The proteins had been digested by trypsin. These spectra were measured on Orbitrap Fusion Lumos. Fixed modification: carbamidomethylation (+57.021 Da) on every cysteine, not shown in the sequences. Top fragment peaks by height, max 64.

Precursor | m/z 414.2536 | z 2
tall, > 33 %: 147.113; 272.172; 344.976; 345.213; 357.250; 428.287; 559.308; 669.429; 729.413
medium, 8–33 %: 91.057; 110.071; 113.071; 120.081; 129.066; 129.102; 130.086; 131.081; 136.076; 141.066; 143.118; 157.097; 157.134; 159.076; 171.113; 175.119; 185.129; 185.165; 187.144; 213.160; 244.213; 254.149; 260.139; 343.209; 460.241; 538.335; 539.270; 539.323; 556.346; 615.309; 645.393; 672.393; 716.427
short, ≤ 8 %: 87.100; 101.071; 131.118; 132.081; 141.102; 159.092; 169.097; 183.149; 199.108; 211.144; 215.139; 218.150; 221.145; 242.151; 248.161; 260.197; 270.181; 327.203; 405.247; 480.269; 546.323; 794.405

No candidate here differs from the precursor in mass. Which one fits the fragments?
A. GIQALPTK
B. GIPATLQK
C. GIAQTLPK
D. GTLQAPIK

The peptide is GTLQAPIK (D). Ion matches (b and y): 4 for A, 2 for B, 4 for C and 7 for D.

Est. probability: 99%
Labelled peaks:
m/z 428.287: y4
m/z 147.113: y1
m/z 357.250: y3
m/z 669.429: y6
m/z 129.102: y1-H2O
m/z 131.081: a2
m/z 556.346: y5
m/z 539.323: y5-NH3
m/z 159.076: b2
m/z 130.086: y1-NH3
m/z 254.149: b3-H2O
m/z 141.066: b2-H2O
m/z 101.071: imm Q
m/z 405.247: precursor-H2O^2+
m/z 260.197: y2